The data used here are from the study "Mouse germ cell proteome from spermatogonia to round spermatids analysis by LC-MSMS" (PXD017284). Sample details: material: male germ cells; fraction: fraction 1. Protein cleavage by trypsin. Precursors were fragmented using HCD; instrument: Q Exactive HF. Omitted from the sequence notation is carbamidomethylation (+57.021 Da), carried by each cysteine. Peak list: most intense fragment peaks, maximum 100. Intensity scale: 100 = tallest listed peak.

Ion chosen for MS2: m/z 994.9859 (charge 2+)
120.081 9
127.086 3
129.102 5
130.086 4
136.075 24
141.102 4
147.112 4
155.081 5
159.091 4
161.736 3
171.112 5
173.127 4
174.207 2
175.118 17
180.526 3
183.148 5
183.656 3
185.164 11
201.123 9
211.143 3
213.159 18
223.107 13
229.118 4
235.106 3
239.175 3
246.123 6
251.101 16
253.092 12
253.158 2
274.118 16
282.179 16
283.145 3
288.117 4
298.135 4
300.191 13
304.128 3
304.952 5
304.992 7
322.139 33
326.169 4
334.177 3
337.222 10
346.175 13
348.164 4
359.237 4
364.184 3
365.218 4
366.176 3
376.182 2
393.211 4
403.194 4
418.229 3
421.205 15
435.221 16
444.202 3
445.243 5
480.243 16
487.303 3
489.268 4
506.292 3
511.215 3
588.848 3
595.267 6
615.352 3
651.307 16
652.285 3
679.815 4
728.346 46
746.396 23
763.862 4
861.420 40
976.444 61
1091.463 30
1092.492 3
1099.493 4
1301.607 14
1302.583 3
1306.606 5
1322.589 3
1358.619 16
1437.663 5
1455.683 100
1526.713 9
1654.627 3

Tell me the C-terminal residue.
It is arginine (R).

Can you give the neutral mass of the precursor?
Using (m/z − 1.00728) × 2, the mass is 1987.957 Da.

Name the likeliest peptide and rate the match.
VLSYAPGPLDN[Deamidated]DMQQLAR [99%]

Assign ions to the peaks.
127.086 int PG-CO, 136.075 imm(Y), 155.081 int PG, 173.127 int LS-CO, 175.118 y1, 183.148 int PL-CO, 185.164 a2, 201.123 int LS, 211.143 int PL, 213.159 b2, 223.107 int SY-CO, 229.118 int LD, 235.106 int YA, 251.101 int SY, 282.179 b3-H2O, 300.191 b3, 304.128 int SYA-H2O, 322.139 int SYA, 326.169 int PLD, 346.175 int LSY-H2O, 359.237 y3, 364.184 int LSY, 365.218 int PGPL, 435.221 int LSYA, 445.243 b4-H2O, 480.243 int PGPLD, 487.303 y4, 595.267 int PGPLDN[Deamidated], 615.352 y5, 651.307 y11++, 679.815 y12++, 728.346 y13++, 746.396 y6, 763.862 y14++, 861.420 y7, 976.444 y8, 1091.463 y9, 1301.607 y11, 1358.619 y12, 1437.663 y13-H2O, 1455.683 y13, 1526.713 y14